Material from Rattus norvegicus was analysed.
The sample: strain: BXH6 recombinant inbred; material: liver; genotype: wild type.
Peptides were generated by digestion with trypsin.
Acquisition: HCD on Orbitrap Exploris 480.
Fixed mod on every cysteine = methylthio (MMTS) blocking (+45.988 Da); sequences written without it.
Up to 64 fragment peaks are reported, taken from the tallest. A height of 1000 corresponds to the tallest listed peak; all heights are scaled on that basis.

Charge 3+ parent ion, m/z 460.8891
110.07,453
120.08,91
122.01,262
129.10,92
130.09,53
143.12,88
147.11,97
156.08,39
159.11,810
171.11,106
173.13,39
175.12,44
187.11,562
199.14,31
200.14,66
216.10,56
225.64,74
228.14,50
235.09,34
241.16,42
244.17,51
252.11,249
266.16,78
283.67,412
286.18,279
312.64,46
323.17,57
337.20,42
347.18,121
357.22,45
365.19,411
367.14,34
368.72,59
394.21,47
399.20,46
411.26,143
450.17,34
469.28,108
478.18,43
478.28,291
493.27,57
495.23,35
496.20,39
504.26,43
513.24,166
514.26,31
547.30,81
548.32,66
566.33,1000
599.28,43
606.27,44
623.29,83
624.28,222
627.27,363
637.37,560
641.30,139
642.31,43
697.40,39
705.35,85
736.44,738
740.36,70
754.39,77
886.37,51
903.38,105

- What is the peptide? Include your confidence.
  HNIICLQNDHK - 0.99

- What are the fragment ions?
  147.11: y1, 399.20: y3, 513.24: y4, 641.30: y5, 754.39: y6, 903.38: y7, 252.11: b2, 365.19: b3, 478.28: b4, 627.27: b5, 740.36: b6, 129.10: y1-18, 130.09: y1-17, 266.16: y2-18, 495.23: y4-18, 623.29: y5-18, 624.28: y5-17, 312.64: y5-17^2+, 347.18: b3-18, 337.20: a3, 367.14: int(NDH), 110.07: immonium H